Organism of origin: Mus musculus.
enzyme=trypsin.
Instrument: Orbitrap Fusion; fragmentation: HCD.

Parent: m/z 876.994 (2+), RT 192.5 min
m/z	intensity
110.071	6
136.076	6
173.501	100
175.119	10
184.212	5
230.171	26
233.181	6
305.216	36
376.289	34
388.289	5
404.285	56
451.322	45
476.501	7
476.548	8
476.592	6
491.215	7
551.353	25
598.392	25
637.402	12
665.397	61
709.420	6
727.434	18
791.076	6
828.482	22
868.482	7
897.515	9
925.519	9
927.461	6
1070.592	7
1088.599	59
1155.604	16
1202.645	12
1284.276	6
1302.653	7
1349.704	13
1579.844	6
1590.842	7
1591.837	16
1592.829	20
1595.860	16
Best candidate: (tmtpro)-VFNPYTEFK(tmtpro), secure
Mods: a TMTpro tag on the N-terminus and a TMTpro tag on K9; Calculated monoisotopic mass: 1751.9744 Da; Bond coverage: 7 of 8; Source protein: EF-hand domain-containing protein D2 (Efhd2, Q9D8Y0); Protein positions: 79-87; Neutral mass: 1751.973 Da
Fragment assignments: imm Y = 136.076, cleaved tag = 305.216, a1 = 376.289, b1 = 404.285, y1 = 451.322, int PYTE = 491.215, b2 = 551.353, y2 = 598.392, a3 = 637.402, b3 = 665.397, y3-H2O = 709.420, y3 = 727.434, y4 = 828.482, p-NH3 2+ = 868.482, a5 = 897.515, b5 = 925.519, y6-H2O = 1070.592, y6 = 1088.599, b7 = 1155.604, y7 = 1202.645, y8 = 1349.704